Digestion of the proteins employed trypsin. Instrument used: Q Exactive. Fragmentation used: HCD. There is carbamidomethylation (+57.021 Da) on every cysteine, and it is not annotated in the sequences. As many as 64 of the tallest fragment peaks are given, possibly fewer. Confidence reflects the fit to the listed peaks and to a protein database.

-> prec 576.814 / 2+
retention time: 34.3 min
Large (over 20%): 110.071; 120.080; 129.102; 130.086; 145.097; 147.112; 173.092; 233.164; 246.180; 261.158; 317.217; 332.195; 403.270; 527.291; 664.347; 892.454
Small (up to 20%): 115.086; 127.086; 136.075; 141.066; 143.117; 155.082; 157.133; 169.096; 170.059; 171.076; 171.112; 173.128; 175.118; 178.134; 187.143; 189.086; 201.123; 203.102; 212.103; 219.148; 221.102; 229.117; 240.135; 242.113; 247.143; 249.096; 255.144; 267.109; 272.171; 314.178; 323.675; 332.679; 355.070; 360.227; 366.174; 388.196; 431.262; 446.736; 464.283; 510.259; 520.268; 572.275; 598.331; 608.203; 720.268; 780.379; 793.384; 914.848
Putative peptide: IFVEHPGTPR (99%)
Modifications: none
Elemental formula: C53H81N15O14
Calculated monoisotopic mass: 1151.6087 Da
Intensity explained: 53%
Cleavages seen: 7 of 9
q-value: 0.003
Observed mass: 1151.613 Da
Residues whose order the peaks leave open: P6-T8
Peaks accounted for:
y1+: 175.118
y2+: 272.171
y5+: 527.291
y6+: 664.347
y6++: 332.679
y7+: 793.384
y8+: 892.454
y8++: 446.736
y9++: 520.268
b2+: 261.158
b3+: 360.227
y2-NH3+: 255.144
y6-H2O++: 323.675
y7-H2O++: 388.196
a2+: 233.164
int(PG-CO): 127.086
int(PG): 155.082
int(VE-CO): 201.123
int(FV-CO): 219.148
int(VE): 229.117
int(FV): 247.143
int(EH-H2O): 249.096
int(EH): 267.109
int(VEH): 366.174
immonium H: 110.071
immonium F: 120.080